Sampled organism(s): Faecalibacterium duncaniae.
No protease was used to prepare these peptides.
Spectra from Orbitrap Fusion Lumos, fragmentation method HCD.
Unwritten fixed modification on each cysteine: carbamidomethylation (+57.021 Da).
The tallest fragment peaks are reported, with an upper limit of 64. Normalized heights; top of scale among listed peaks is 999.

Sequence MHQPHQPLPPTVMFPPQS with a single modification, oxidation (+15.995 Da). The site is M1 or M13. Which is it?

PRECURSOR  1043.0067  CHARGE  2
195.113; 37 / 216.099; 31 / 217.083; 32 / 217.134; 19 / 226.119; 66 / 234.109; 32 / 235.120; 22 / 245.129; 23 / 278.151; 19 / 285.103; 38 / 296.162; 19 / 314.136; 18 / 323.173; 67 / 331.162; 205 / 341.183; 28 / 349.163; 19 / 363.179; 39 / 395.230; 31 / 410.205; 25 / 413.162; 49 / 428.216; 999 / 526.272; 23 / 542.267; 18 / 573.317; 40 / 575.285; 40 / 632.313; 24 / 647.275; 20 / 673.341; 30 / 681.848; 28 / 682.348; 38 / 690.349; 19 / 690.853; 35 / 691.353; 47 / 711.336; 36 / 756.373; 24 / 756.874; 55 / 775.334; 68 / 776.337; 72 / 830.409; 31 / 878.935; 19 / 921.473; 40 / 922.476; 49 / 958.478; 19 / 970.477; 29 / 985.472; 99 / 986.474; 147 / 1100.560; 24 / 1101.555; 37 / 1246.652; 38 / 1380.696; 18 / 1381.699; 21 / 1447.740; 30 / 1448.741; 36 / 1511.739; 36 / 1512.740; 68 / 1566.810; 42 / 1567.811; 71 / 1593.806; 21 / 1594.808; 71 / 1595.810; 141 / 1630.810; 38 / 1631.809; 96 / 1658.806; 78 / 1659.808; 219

b_3 at 413.162, b_6 at 775.334 and b_8 at 985.472 can be explained by M1 but not by M13. The modification is on M1: M(+15.99)HQPHQPLPPTVMFPPQS.

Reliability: high
Assigned peaks: 195.113 [PP internal], 216.099 [y_2-H2O], 217.083 [y_2-NH3], 217.134 [FP-CO internal], 226.119 [QP internal], 234.109 [y_2], 235.120 [PH internal], 245.129 [FP internal], 278.151 [PPT-H2O internal], 285.103 [b_2], 296.162 [PPT internal], 314.136 [y_3-NH3], 323.173 [PPQ internal], 331.162 [y_3], 349.163 [b_3-CH4SO], 363.179 [HQP internal], 395.230 [PPTV internal], 410.205 [y_4-H2O], 413.162 [b_3], 428.216 [y_4], 526.272 [PPTVM internal], 573.317 [PHQPL internal], 575.285 [y_5], 647.275 [b_5], 673.341 [PPTVMF internal], 690.349 [b_12²⁺], 711.336 [b_6-CH4SO], 775.334 [b_6], 921.473 [b_8-CH4SO], 985.472 [b_8], 986.474 [y_9-NH3], 1593.806 [b_14-CH4SO]